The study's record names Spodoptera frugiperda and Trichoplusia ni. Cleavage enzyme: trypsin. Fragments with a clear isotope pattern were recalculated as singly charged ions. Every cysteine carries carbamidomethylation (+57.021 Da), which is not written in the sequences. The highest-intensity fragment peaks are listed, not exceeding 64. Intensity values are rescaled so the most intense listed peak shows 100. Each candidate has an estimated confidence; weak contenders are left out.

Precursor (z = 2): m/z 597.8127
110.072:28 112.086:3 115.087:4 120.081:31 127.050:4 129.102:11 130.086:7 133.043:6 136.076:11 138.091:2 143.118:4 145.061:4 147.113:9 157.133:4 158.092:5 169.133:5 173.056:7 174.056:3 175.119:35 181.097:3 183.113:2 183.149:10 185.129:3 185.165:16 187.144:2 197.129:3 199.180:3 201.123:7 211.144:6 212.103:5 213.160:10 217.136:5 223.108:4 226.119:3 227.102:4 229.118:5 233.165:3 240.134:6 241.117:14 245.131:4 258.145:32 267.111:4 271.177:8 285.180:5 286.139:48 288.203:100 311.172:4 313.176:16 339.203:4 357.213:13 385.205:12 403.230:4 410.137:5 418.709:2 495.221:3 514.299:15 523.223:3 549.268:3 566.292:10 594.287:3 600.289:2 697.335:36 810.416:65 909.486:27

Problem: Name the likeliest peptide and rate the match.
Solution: N[Deamidated]GLVLMYDLR, 0.98

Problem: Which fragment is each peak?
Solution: 112.086 immonium R-NH3, 136.076 immonium Y, 145.061 a2, 158.092 y1-NH3, 173.056 b2, 175.119 y1, 185.165 internal-LV-CO, 201.123 internal-DL-CO, 213.160 internal-LV, 217.136 internal-LM-CO, 229.118 internal-DL, 245.131 internal-LM, 258.145 a3, 271.177 y2-NH3, 286.139 b3, 288.203 y2, 357.213 a4, 385.205 b4, 403.230 y3, 410.137 internal-MYD, 523.223 internal-LMYD, 549.268 y4-NH3, 566.292 y4, 697.335 y5, 810.416 y6, 909.486 y7

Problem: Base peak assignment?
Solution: m/z 288.203 is identified as y2, representing the last 2 residues (LR), charge 1+.

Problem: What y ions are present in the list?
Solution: y1, y2, y3, y4, y5, y6 and y7.

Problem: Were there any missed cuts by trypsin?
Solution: No missed cleavages.

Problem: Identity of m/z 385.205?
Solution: Identity of m/z 385.205: b4 - the first 4 residues (NGLV), charge 1+.